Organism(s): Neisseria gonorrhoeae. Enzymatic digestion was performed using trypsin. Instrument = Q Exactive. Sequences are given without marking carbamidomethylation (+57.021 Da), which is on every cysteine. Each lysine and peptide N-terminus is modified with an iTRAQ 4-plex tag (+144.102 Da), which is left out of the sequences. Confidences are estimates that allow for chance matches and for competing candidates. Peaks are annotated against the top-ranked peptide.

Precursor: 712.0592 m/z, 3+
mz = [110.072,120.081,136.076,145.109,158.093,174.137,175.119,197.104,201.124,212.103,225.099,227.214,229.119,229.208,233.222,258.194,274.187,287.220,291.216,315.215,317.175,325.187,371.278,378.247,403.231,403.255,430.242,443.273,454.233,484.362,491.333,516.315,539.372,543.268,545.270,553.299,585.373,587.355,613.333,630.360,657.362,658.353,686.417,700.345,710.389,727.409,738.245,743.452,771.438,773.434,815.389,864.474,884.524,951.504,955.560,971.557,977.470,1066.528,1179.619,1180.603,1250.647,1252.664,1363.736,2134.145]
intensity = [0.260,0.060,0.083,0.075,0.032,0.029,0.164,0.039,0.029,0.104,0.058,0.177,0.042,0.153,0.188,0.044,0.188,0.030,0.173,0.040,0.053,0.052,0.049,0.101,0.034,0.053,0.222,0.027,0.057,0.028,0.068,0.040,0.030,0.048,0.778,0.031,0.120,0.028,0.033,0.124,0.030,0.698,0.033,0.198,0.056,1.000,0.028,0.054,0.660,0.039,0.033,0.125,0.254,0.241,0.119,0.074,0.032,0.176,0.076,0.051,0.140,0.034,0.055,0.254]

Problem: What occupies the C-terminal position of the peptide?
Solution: Arginine, i.e. R.

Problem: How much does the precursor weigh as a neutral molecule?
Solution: Evaluating 3 × (m/z − 1.00728) gives 2133.156 Da.

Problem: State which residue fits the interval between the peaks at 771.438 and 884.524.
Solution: The observed gap, 113.086, agrees with the residue mass of leucine or isoleucine (L/I), 113.084.

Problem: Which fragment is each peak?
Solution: 175.119 (y_1), 274.187 (y_2), 403.231 (y_3), 516.315 (y_4), 630.360 (y_5), 727.409 (y_6), 864.474 (y_7), 951.504 (y_8), 1066.528 (y_9), 1179.619 (y_10), 1250.647 (y_11), 1363.736 (y_12), 315.215 (b_2), 430.242 (b_3), 545.270 (b_4), 658.353 (b_5), 771.438 (b_6), 884.524 (b_7), 955.560 (b_8), 158.093 (y_1-NH3), 613.333 (y_5-NH3), 710.389 (y_6-NH3), 174.137 (a_1), 287.220 (a_2), 197.104 (int(SH-CO)), 201.124 (int(LD-CO)), 212.103 (int(PN)), 225.099 (int(SH)), 229.119 (int(LD)), 325.187 (int(PNI)), 454.233 (int(PNIE)), 553.299 (int(PNIEV)), 110.072 (Imm-H), 145.109 (cleaved tag)

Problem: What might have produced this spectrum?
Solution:
#1 GLDDLLLALDSHPNIEVR (firm)

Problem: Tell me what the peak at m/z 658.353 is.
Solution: The peak at m/z 658.353 belongs to b_5, i.e. the first 5 residues (GLDDL), charge 1+.